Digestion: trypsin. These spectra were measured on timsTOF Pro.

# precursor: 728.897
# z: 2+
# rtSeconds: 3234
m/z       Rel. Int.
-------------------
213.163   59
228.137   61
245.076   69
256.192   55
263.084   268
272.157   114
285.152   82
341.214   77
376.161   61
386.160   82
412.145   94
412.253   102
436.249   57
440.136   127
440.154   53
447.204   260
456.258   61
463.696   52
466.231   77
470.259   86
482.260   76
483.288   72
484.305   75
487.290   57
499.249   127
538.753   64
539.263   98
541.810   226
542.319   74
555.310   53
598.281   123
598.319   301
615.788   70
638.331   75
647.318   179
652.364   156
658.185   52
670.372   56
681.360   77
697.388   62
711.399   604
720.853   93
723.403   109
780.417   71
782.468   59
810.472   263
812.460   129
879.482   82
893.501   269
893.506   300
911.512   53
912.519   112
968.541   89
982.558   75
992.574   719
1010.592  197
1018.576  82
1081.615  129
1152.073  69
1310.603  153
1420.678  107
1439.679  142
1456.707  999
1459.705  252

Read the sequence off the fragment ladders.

The precursor is at m/z 728.897, its charge is 2+, and its neutral mass is 1455.779 Da.

The y series is read from the C-terminus and starts from water plus a proton (19.018):
y2 263.084: +244.066 = possibly D + E
y3 376.161: +113.077 = L/I
y4 447.204: +71.043 = A
y6 647.318: +200.114 = possibly L/I + S, or T + V
Delta mass, final y ion to intact peptide (MH+): 809.47 = an unassigned stretch

Starting from a proton (1.007), the b series reads from the N-terminus:
b2 213.163: +212.156 = possibly L/I + V
b3 341.214: +128.051 = Q
b4 412.253: +71.039 = A
b5 483.288: +71.035 = A
b6 598.319: +115.031 = D
b7 711.399: +113.080 = L/I
b8 810.472: +99.073 = V
b9 911.512: +101.040 = T
b10 1010.592: +99.080 = V
b11 1081.615: +71.023 = A
(MH+ - H2O) less the final b ion: 357.16 = an unassigned stretch

Partial sequence: <212.156>QAADLVTVAL<244.066>. L = Leu or Ile.

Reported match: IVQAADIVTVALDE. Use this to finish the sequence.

The gap of 212.156 is IV, calculated 212.152.
The gap of 244.066 is DE, calculated 244.070.
Whole peptide: calculated 1455.782 Da, measured 1455.779.

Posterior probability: 0.99
Explained peaks:
- 992.574: b10-H2O+
- 711.399: b7+
- 598.319: b6+
- 893.506: b9-H2O+
- 263.084: y2+
- 810.472: b8+
- 447.204: y4+
- 1010.592: b10+
- 647.318: y6+
- 1081.615: b11+
- 272.157: internal-TVA
- 412.253: b4+
- 341.214: b3+
- 483.288: b5+
- 245.076: y2-H2O+
- 376.161: y3+
- 213.163: b2+
- 782.468: a8+
- 911.512: b9+